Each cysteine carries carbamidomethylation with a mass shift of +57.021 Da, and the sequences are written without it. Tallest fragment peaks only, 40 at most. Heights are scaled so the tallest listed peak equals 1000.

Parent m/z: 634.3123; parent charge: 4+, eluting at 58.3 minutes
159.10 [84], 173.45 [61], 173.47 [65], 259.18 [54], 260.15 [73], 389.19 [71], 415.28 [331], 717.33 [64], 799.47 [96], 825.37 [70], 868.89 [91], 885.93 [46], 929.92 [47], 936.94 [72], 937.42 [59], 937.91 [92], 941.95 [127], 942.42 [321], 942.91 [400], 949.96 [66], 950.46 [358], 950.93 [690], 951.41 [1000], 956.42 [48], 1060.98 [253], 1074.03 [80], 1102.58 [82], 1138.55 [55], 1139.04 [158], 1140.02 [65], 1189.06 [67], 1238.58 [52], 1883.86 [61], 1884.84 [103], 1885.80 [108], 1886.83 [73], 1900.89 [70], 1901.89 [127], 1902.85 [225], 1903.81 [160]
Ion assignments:
z1 159.10
z2 260.15
z3 389.19
z13 2+ 717.33
z15 2+ 825.37
z16 2+ 868.89
z20 2+ 1060.98
z21 2+ 1139.04
c2 259.18
c3 415.28
c7 799.47
c10 1102.58
c20 2+ 1074.03
c21 2+ 1138.55
c22 2+ 1189.06
Peptide: LQRLPSSSSEM(ox)GSQDGSPLRETR
Reliability: 90%
Modified residues: oxidation on M11
Protein's organism: Mus musculus
Neutral mass: 2533.220 Da

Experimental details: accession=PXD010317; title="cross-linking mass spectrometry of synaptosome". This sample is of Mus musculus origin. Experimental condition: run type: fraction series; strain: C57BL/6; material: hippocampus; extract: synaptosome fraction; treatment: DSSO cross-linking; fraction: SCX fraction 18. Proteins were cut into peptides with trypsin. How were the spectra acquired? On LTQ Orbitrap Elite, using ETD.